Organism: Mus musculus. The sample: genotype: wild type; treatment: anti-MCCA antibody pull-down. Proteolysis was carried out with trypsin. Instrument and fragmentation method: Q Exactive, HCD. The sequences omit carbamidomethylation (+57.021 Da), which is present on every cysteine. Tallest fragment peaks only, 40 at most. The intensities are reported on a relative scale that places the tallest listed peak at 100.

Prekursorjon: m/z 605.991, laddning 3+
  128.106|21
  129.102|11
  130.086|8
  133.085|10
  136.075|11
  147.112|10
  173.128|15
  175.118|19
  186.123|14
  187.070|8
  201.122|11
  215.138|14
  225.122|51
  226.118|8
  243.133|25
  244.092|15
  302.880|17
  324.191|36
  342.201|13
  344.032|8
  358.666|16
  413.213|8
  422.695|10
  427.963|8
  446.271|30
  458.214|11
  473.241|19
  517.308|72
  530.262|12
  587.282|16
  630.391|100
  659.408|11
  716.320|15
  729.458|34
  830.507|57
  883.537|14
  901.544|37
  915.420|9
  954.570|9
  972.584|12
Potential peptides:
1. [Acetyl]-ISVMGGEQAATVLATVAR [90%]
PTMs: acetylation on the N-terminus | Elemental formula: C77H134N22O26S | Theoretical neutral mass: 1814.9560 Da | Intensity explained: 81% | From protein: Methylcrotonoyl-CoA carboxylase beta chain, mitochondrial (Mccc2, Q3ULD5) | Residues: 470-487 | Organism: Mus musculus | Neutral mass: 1814.951 Da
Labelled peaks: 630.391 is y6, 517.308 is y5, 830.507 is y8, 225.122 is b2-H2O, 901.544 is y9, 324.191 is b3-H2O, 729.458 is y7, 446.271 is y4, 243.133 is b2, 128.106 is a1, 175.118 is y1, 473.241 is b4, 587.282 is b6, 716.320 is b7, 244.092 is int. GGE, 173.128 is int. TV-CO, 215.138 is a2, 883.537 is y9-H2O, 342.201 is b3, 972.584 is y10, 530.262 is b5, 201.122 is int. TV, 915.420 is b9, 954.570 is y10-H2O, 187.070 is int. GE